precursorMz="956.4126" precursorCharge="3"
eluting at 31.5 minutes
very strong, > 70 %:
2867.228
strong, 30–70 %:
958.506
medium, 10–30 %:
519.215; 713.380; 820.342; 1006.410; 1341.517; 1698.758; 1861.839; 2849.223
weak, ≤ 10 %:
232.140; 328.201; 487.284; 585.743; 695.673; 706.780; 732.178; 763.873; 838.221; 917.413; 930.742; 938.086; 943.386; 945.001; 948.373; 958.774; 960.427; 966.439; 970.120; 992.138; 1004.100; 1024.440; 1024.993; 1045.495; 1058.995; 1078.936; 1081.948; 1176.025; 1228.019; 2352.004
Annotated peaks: y2 at 232.140, b5 at 487.284, y5 at 519.215, y14++ at 706.780, b7 at 713.380, y8 at 820.342, y10 at 1006.410, b20++ at 1024.440, b21++ at 1081.948, y13 at 1341.517, b17 at 1698.758, b18 at 1861.839, precursor at 2867.228
Top hit: KSISAPEPTGEGDWAGDYGEDSVGDDGR
Conf.: 0.90
Modifications: none | Chemical formula: C119H175N33O50 | Mass error: -0.2 ppm | Explained intensity: 58% | Cleavages seen: 10 of 27 | Taxon: Caulobacter vibrioides | Measured neutral mass: 2866.216 Da | Order not shown by the fragments: K1-A5, P6-E7, P8-W14, G16-D17, G19-E20, S22-V23, G24-D26, G27-R28

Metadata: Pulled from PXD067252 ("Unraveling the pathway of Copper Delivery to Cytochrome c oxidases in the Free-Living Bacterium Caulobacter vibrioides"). Origin (species): Caulobacter vibrioides NA1000. Digested with trypsin. The mass spectrometer used for acquisition was timsTOF Pro.